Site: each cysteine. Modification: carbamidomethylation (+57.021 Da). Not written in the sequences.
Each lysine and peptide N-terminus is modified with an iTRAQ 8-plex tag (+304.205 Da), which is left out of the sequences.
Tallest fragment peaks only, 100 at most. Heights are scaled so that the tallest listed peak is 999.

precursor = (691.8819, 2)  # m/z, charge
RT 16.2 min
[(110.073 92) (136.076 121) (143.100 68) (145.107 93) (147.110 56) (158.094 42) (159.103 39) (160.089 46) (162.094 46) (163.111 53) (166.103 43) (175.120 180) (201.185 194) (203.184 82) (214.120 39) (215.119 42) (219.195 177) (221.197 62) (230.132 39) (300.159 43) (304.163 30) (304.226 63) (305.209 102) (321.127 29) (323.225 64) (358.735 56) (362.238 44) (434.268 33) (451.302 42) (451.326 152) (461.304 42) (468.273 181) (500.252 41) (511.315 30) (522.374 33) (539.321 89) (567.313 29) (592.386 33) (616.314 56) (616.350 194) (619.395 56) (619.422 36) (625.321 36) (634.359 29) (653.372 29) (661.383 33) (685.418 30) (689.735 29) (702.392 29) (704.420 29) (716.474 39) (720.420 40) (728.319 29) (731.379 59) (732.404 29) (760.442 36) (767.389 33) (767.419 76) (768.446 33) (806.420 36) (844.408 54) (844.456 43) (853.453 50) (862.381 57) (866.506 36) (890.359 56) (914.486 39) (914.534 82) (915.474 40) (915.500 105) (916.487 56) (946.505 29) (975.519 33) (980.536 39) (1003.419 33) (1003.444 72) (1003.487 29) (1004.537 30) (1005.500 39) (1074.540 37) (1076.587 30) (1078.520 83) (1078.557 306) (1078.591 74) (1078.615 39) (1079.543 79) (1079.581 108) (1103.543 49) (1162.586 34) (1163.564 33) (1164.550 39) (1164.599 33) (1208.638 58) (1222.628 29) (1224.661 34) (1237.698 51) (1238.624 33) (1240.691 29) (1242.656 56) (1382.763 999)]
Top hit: YALDVNVER
Match confidence: 99%
Chemical formula: C54[13C]7H99N16[15N]O19
Fragment ions:
- y1, 175.12
- y2, 304.16
- y5, 616.35
- y6, 731.38
- y7, 844.46
- y8, 915.50
- b1, 468.27
- b2, 539.32
- b4, 767.42
- b5, 866.51
- b6, 980.54
- b8, 1208.64
- y1-NH3, 158.09
- y4-NH3, 500.25
- y5-NH3(2+), 300.16
- a2, 511.32
- prec, 1382.76
- Y immonium, 136.08

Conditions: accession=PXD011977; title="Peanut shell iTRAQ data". In terms of species, the sample is from Arachis hypogaea. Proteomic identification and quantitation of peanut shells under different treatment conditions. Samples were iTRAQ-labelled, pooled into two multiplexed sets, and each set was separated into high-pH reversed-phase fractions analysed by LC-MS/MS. The sample: run type: fraction series; material: shell; extract: high-pH reversed-phase peptide fraction; itraq channels: mixed treatment conditions. Digestion: trypsin. Measured on TripleTOF 5600.